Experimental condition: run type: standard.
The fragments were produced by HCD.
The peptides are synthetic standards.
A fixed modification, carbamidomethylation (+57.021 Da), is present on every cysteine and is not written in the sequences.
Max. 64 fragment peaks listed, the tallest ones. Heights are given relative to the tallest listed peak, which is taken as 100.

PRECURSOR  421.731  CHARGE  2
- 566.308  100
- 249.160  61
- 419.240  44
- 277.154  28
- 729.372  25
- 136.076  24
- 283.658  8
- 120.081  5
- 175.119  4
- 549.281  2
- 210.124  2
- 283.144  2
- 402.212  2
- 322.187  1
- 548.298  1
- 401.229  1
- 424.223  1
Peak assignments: 175.119: y1+, 322.187: y2+, 419.240: y3+, 566.308: y4+, 283.658: y4++, 729.372: y5+, 277.154: b2+, 424.223: b3+, 401.229: y3-H2O+, 402.212: y3-NH3+, 548.298: y4-H2O+, 549.281: y4-NH3+, 249.160: a2+, 120.081: immonium F, 136.076: immonium Y
Best match: LYFPFR
Match confidence: confident, 99%
Calculated monoisotopic mass: 841.4487 Da
Matched intensity: 99%
Cleavages seen: 5 of 5
Observed mass: 841.447 Da